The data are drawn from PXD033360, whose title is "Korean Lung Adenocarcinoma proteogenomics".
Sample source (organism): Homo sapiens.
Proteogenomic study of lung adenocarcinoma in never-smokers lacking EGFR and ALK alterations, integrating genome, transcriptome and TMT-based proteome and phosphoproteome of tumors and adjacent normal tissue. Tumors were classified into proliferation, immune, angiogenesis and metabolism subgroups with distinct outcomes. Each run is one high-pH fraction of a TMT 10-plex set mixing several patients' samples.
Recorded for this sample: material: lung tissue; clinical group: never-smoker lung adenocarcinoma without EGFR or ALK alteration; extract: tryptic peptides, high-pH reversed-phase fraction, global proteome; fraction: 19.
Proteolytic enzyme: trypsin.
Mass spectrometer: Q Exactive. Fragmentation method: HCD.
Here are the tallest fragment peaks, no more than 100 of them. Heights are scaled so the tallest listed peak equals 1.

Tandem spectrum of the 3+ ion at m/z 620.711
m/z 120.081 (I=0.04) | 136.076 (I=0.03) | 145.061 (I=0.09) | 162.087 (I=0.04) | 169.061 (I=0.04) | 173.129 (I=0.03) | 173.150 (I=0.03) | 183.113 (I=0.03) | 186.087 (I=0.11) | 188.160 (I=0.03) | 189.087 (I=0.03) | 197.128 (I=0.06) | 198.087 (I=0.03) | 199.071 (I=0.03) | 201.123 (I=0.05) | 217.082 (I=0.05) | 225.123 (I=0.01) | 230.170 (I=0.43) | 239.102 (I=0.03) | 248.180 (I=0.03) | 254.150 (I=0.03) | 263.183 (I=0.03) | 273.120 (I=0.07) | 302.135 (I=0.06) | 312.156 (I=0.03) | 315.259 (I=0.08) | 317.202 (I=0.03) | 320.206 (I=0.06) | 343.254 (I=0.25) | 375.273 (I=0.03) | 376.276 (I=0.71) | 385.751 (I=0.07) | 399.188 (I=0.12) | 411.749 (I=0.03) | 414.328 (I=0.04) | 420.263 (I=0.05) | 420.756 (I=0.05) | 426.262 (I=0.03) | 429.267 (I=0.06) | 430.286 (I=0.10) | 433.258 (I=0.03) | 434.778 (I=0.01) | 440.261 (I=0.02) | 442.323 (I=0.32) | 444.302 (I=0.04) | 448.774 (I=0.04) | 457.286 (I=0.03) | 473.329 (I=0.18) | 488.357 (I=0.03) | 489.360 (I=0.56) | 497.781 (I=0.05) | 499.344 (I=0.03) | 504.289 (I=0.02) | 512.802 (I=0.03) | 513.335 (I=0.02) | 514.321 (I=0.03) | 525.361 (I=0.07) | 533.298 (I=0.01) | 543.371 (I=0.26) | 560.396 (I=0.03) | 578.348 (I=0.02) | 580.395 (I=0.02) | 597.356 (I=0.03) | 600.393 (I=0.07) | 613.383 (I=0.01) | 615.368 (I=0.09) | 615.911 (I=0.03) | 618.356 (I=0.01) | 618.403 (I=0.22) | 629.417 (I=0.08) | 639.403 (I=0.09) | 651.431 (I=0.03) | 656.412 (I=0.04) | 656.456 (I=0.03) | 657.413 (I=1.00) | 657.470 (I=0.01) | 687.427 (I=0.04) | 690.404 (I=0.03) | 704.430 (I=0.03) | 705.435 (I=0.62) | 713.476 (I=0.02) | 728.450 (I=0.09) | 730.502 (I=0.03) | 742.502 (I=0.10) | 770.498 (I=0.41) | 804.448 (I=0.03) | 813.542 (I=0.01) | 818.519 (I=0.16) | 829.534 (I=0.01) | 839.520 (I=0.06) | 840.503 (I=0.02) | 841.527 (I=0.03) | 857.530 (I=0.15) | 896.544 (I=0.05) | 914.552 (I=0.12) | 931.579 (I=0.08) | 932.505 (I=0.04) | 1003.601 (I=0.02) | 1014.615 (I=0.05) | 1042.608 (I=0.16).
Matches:
  [+229.1629]-LVTNLSGQLSELK[+229.1629]	very high, 99%
Mods: a TMT 6/10/11-plex tag on the N-terminus and a TMT 6/10/11-plex tag on K13 | Chemical formula: C77[13C]8H148N18[15N]2O25 | Theoretical neutral mass: 1859.1134 Da | Matched intensity: 73% | Backbone bonds with an ion: 12 of 12 | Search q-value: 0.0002 | Organism: Homo sapiens | Observed mass: 1859.111 Da | Order not shown by the fragments: none
Fragment ions:
376.276	y1
489.360	y2
618.403	y3
705.435	y4
818.519	y5
1003.601	y7
343.254	b1
442.323	b2
543.371	b3
657.413	b4
770.498	b5
857.530	b6
914.552	b7
1042.608	b8
600.393	y3-H2O
687.427	y4-H2O
525.361	b3-H2O
639.403	b4-H2O
839.520	b6-H2O
840.503	b6-NH3
896.544	b7-H2O
315.259	a1
414.328	a2
629.417	a4
742.502	a5
829.534	a6
1014.615	a8
145.061	internal-SG
173.129	internal-VT-CO
183.113	internal-VT-H2O
186.087	internal-GQ
189.087	internal-SE-CO
199.071	internal-SE-H2O
201.123	internal-VT
217.082	internal-SE
273.120	internal-SGQ
230.170	whole tag